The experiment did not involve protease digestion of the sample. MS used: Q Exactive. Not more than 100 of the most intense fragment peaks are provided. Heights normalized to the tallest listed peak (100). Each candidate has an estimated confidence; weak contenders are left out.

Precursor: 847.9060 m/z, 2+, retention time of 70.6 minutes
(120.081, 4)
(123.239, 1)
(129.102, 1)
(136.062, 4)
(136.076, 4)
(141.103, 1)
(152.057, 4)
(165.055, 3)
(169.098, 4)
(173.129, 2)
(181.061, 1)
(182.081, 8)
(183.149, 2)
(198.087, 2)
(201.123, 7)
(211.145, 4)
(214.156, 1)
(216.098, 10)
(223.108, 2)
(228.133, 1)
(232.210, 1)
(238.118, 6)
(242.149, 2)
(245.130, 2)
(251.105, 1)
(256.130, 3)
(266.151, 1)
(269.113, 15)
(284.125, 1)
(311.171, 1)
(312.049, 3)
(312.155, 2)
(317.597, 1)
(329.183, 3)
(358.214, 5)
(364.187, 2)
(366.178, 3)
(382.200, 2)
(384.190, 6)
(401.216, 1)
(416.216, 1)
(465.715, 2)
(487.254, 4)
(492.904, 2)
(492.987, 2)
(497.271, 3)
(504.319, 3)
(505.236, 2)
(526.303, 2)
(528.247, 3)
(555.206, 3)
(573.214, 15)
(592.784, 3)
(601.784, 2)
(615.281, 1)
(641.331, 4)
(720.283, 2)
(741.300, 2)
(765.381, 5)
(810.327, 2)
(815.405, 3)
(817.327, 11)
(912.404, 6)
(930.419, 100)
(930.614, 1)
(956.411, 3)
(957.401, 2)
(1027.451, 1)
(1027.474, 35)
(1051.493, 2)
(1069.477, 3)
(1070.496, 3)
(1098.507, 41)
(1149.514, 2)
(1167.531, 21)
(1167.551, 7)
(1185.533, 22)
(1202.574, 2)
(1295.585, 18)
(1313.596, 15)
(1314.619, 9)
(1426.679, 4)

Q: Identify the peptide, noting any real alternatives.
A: LPFPADSSDPASQLSY, firm

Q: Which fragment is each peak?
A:
- 930.419: b9
- 1098.507: b11
- 1027.474: b10
- 1185.533: b12
- 1167.531: b12-H2O
- 1295.585: b13-H2O
- 269.113: y2
- 573.214: int PADSSD
- 1313.596: b13
- 216.098: int SQ
- 182.081: y1
- 201.123: int LS
- 912.404: b9-H2O
- 238.118: int PAS-H2O
- 384.190: int PASQ
- 358.214: b3
- 765.381: y7
- 211.145: b2
- 1426.679: b14
- 136.076: Y immonium
- 641.331: b6
- 120.081: F immonium
- 169.098: int PA
- 815.405: b8
- 329.183: int SQL
- 528.247: int PFPAD
- 497.271: int PASQL
- 256.130: int PAS
- 382.200: y3
- 364.187: y3-H2O
- 245.130: int PF
- 526.303: b5
- 173.129: int LS-CO
- 198.087: int SQ-H2O
- 242.149: int QL
- 183.149: a2
- 416.216: int SQLS
- 615.281: int PFPADS
- 284.125: int PAD
- 311.171: int SQL-H2O
- 214.156: int QL-CO
- 141.103: int PA-CO
- 251.105: y2-H2O